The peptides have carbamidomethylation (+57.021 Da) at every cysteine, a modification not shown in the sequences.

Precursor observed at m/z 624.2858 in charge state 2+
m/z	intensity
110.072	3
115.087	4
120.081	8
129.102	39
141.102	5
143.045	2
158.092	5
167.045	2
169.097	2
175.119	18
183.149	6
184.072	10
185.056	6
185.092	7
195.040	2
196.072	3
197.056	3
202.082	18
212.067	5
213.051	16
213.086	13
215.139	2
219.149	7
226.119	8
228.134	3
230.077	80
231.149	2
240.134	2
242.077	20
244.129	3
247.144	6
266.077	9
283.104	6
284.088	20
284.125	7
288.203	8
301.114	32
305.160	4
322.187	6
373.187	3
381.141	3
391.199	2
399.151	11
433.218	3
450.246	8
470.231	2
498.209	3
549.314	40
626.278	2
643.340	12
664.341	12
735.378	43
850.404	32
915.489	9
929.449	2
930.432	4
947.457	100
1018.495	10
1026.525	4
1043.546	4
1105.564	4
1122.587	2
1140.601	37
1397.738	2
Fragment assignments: y(1) +R 175.119, y(2) +F 322.187, y(3) +Q 450.246, y(4) +V 549.314, y(5) +D 664.341, y(6) +A 735.378, y(7) +D 850.404, y(8) +P 947.457, y(9) +A 1018.495, b(2) +ND 230.077, b(3) +A 301.114, y(1)-NH3 158.092, y(2)-NH3 305.160, y(3)-NH3 433.218, y(8)-H2O 929.449, y(8)-NH3 930.432, b(2)-H2O 212.067, b(2)-NH3 213.051, b(3)-H2O 283.104, b(3)-NH3 284.088, b(4)-NH3 381.141, a(2) 202.082, internal AP-CO 141.102, internal AP 169.097, internal PD-CO 185.092, internal PD 213.086, internal VQ 228.134, internal DAP 284.125, internal DAPD 399.151, internal PDADVQ 626.278, F immonium 120.081
ID: NDAPDADVQFR - 99%
Theoretical neutral mass: 1246.5578 Da; Matched intensity: 70%; Backbone bonds with an ion: 9 of 10; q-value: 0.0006; Measured neutral mass: 1246.557 Da

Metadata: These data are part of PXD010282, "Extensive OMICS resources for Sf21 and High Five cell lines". Species in the dataset: Spodoptera frugiperda and Trichoplusia ni. Experimental condition: strain: Sf21; material: cells; extract: tryptic peptides, high pH reversed-phase prefractionated; method: MaxQuant Andromeda peak list, HCD FTMS. The peptides come from proteins digested with trypsin. Processing: isotope clusters collapsed and converted to charge 1; other peaks left as measured.